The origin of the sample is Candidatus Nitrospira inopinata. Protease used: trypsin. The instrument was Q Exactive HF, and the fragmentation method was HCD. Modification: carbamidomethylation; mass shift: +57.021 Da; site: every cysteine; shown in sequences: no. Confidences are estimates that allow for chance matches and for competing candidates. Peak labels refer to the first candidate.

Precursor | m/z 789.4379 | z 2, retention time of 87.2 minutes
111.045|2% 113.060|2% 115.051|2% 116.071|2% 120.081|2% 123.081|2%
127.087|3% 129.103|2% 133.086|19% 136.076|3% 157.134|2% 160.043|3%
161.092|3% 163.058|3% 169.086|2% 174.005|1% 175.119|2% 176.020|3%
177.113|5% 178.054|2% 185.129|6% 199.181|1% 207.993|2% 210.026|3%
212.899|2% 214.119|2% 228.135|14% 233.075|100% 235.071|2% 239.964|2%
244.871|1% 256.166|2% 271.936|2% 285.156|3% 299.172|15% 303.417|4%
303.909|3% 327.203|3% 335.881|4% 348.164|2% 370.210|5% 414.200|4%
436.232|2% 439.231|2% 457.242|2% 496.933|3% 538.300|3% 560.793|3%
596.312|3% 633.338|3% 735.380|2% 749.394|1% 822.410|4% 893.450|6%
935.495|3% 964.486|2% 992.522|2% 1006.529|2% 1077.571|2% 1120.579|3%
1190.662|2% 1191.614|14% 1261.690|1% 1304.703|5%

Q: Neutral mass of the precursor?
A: 1576.861 Da [(m/z − 1.00728) × 2].

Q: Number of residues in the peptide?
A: 16 residues long.

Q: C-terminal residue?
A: A (alanine).

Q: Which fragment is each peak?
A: y2 = 161.092, b1 = 115.051, b2 = 228.135, b3 = 299.172, b4 = 370.210, b5 = 457.242, b9 = 893.450, b10 = 992.522, b11 = 1120.579, b11 2+ = 560.793, b12 = 1191.614, b12 2+ = 596.312, b13 = 1304.703, y3-H2O = 256.166, y12-H2O = 1190.662, y13-H2O = 1261.690, b5-H2O = 439.231, b6-H2O = 538.300, int. AHVQ = 436.232

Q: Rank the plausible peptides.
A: [Carbamyl]-ALAASVEAHVQALLAA, very likely

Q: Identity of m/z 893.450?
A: The peak at m/z 893.450 comes from b9, that is, the first 9 residues (ALAASVEAH), charge 1+.

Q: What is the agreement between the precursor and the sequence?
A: The calculated m/z comes out at 789.4359, for an error of +2.5 ppm.

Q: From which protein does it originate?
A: Histone deacetylase domain-containing protein (NITINOP_3275, A0A0S4KV17), residues 299 to 314.

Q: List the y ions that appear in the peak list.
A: y2.